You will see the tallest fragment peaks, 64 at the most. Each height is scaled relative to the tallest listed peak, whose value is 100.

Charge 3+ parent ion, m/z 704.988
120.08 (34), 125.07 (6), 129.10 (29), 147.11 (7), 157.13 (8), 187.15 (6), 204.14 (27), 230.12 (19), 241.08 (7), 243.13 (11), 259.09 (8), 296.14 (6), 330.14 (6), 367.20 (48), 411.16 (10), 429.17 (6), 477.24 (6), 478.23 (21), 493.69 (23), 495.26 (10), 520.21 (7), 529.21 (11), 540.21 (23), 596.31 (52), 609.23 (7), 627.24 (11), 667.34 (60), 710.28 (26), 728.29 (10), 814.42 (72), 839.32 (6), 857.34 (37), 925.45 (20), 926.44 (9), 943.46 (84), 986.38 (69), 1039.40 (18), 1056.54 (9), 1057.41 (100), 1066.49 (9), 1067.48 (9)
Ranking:
1. ASHDESTEEAIEFATQYGK (secure)
Monoisotopic mass: 2111.9284 Da
Explained intensity: 95%
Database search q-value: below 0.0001
Protein's organism: Arabidopsis thaliana
Measured neutral mass: 2111.942 Da
Peak labels:
y1	147.11
y2	204.14
y3	367.20
y4	495.26
y5	596.31
y6	667.34
y7	814.42
y8	943.46
y9	1056.54
b3	296.14
b4	411.16
b5	540.21
b6	627.24
b7	728.29
b8	857.34
b8^2	429.17
b9	986.38
b9^2	493.69
b10	1057.41
b10^2	529.21
y1-18	129.10
y4-18	477.24
y4-17	478.23
y8-18	925.45
y8-17	926.44
b6-18	609.23
b7-18	710.28
b8-18	839.32
b10-18	1039.40
b10-18^2	520.21
int(TQ)	230.12
int(EE-18)	241.08
int(IE)	243.13
int(EE)	259.09
imm F	120.08

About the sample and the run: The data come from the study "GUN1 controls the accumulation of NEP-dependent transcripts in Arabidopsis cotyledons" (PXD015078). Sample species: Arabidopsis thaliana. The sample: strain: Col-0; genotype: wild type; material: seedlings (cotyledons); treatment: lincomycin; time: 6 days after sowing; extract: soluble protein fraction. The peptides result from digestion with trypsin. Data acquired on Q Exactive.